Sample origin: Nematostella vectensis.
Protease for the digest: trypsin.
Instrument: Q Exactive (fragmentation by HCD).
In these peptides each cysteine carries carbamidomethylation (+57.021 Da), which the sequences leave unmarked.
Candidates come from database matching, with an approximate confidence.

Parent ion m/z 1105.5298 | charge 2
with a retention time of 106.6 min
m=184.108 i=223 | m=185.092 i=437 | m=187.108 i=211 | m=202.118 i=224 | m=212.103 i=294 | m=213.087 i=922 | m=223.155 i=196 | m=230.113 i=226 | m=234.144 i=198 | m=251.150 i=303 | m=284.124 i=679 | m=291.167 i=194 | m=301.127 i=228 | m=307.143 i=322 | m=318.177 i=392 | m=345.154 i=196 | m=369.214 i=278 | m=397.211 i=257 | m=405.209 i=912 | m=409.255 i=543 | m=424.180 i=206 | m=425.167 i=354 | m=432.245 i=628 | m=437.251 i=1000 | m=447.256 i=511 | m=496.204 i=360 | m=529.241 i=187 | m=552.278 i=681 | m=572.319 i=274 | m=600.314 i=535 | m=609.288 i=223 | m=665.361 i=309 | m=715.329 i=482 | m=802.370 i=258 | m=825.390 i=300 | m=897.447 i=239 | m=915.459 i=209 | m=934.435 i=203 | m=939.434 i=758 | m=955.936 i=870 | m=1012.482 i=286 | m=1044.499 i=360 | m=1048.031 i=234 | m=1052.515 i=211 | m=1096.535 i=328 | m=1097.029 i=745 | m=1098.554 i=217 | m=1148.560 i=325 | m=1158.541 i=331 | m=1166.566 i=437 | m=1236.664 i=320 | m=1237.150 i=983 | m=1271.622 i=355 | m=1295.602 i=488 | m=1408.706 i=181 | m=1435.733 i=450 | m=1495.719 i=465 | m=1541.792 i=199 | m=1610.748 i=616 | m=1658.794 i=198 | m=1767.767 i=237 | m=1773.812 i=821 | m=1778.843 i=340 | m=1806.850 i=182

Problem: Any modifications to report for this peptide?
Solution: No, none to report.

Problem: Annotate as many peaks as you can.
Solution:
437.251  b4
405.209  y4
955.936  y16²⁺
1773.812  y15
939.434  y8
1097.029  prec-H2O²⁺ isotope
552.278  y5
1610.748  y14
409.255  a4
600.314  b5
1295.602  y11
1495.719  y13
1166.566  y10
318.177  y3
1044.499  b9
1271.622  b11
1158.541  b10
1096.535  prec-H2O²⁺
1148.560  y10-H2O
665.361  y6
251.150  internal-LH
825.390  y7
1012.482  y17²⁺
572.319  a5
802.370  b7
897.447  b8-H2O
301.127  internal-HY
1052.515  y9
187.108  b2
915.459  b8
1658.794  b14
223.155  internal-LH-CO
529.241  internal-LHYD

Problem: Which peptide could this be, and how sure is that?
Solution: SVLHYDSLENINCLFSGNK
How sure: confident

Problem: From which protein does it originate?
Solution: JmjC domain-containing protein (NEMVEDRAFT_v1g245101, A7SGD8), residues 166 to 184.

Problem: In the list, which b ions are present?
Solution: b2, b4, b5, b7, b8, b9, b10, b11 and b14.

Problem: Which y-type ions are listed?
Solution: y3, y4, y5, y6, y7, y8, y9, y10, y11, y13, y14, y15, y16 and y17.

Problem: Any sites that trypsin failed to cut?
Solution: Missed sites: 0.